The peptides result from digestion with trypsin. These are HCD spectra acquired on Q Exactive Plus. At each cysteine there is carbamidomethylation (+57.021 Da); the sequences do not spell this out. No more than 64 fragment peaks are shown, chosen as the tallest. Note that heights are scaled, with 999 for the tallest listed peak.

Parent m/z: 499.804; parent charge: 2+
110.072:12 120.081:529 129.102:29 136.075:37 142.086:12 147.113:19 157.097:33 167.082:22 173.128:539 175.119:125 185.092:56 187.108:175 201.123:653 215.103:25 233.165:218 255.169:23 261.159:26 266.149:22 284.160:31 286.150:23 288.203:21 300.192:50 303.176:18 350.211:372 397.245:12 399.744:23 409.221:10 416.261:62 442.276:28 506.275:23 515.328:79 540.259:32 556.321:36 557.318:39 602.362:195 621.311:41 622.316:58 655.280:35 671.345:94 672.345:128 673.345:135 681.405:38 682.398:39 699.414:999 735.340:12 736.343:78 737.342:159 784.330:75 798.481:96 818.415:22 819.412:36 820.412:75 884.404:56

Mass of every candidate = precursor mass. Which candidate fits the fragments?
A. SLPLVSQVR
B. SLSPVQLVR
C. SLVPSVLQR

The answer is C. How many b and y ions does each candidate match? 4 for A, 5 for B and 12 for C.

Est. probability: 0.99
What each peak is: 175.119 y1+, 303.176 y2+, 416.261 y3+, 515.328 y4+, 602.362 y5+, 699.414 y6+, 350.211 y6++, 798.481 y7+, 399.744 y7++, 201.123 b2+, 300.192 b3+, 397.245 b4+, 286.150 y2-NH3+, 681.405 y6-H2O+, 173.128 a2+, 157.097 internal PS-CO, 167.082 internal PS-H2O, 185.092 internal PS, 187.108 internal SV, 266.149 internal VPS-H2O, 284.160 internal VPS